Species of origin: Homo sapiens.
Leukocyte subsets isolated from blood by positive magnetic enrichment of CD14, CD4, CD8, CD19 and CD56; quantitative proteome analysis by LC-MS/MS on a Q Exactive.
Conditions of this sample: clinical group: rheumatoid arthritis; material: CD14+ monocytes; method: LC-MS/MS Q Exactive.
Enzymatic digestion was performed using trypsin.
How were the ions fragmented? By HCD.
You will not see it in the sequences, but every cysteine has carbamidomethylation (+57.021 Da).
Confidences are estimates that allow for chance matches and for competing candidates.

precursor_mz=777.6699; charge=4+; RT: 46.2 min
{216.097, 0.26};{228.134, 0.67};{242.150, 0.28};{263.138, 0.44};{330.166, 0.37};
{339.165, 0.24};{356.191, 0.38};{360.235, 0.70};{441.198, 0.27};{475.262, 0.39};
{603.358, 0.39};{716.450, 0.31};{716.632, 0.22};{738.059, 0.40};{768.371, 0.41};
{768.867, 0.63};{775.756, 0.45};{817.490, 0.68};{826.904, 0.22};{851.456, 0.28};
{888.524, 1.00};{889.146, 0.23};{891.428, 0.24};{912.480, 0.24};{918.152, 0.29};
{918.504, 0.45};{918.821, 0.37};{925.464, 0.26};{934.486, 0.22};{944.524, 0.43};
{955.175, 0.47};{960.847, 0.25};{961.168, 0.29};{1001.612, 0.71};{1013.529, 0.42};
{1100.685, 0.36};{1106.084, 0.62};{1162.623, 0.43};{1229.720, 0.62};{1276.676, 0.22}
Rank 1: NIQSLEVIGKGTHCNQVEVIATLKDGRK
P(correct): 0.99
Elemental formula: C132H227N41O43S
Calculated monoisotopic mass: 3106.6557 Da
Mass error: -1.7 ppm
Share of listed intensity explained: 64%
Backbone bonds with an ion: 17 of 27
Protein: Platelet basic protein (PPBP, P02775)
Precursor neutral mass: 3106.650 Da
Identified fragments: 216.097 is int(QS); 228.134 is b2; 242.150 is int(IQ); 330.166 is int(SLE); 339.165 is b3-NH3; 356.191 is b3; 360.235 is y3; 475.262 is y4; 603.358 is y5; 716.450 is y6; 817.490 is y7; 851.456 is y23+++; 888.524 is y8; 889.146 is y24+++; 918.152 is y25+++; 934.486 is y16++; 960.847 is y26+++; 1001.612 is y9; 1013.529 is y18++; 1100.685 is y10; 1106.084 is y20++; 1162.623 is y21++; 1229.720 is y11; 1276.676 is y23++